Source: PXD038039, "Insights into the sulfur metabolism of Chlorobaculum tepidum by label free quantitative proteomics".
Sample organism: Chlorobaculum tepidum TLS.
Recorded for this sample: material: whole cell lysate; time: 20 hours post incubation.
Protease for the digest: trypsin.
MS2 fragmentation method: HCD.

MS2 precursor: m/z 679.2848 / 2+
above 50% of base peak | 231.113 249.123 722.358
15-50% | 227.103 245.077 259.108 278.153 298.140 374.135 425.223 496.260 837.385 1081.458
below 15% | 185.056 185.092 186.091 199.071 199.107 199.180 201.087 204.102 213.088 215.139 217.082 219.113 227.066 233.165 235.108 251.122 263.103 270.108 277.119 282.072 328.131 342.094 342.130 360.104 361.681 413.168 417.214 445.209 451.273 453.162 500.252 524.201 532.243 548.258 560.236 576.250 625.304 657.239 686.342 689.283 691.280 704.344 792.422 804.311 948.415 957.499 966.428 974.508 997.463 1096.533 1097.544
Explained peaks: 722.358 (y6), 249.123 (a2), 259.108 (b2-H2O), 298.140 (int. PEA), 245.077 (int. DE), 1081.458 (y9), 496.260 (y4), 837.385 (y7), 425.223 (y3), 278.153 (y2), 374.135 (b3-H2O), 227.103 (int. PE), 445.209 (int. PEAF), 360.104 (int. DED), 217.082 (int. DE-CO), 342.094 (int. DED-H2O), 966.428 (y8), 413.168 (int. DPEA), 625.304 (y5), 263.103 (int. FD), 342.130 (int. EDP), 361.681 (y6++), 219.113 (int. AF), 227.066 (int. DE-H2O), 576.250 (int. PEAFM), 199.107 (int. PE-CO), 948.415 (y8-H2O), 235.108 (int. FD-CO), 277.119 (b2), 185.092 (int. DP-CO), 213.088 (int. DP), 704.344 (y6-H2O), 201.087 (int. EA)
Peptide candidates:
#1 EFDEDPEAFMK [confident, 99%]
Modifications: none; Chemical formula: C60H84N12O22S; Monoisotopic mass: 1356.5544 Da; Share of listed intensity explained: 74%; From protein: Magnesium-chelatase 38 kDa subunit (bchI, Q93SW1); Protein positions: 269-279; Organism: Chlorobaculum tepidum; Neutral mass: 1356.555 Da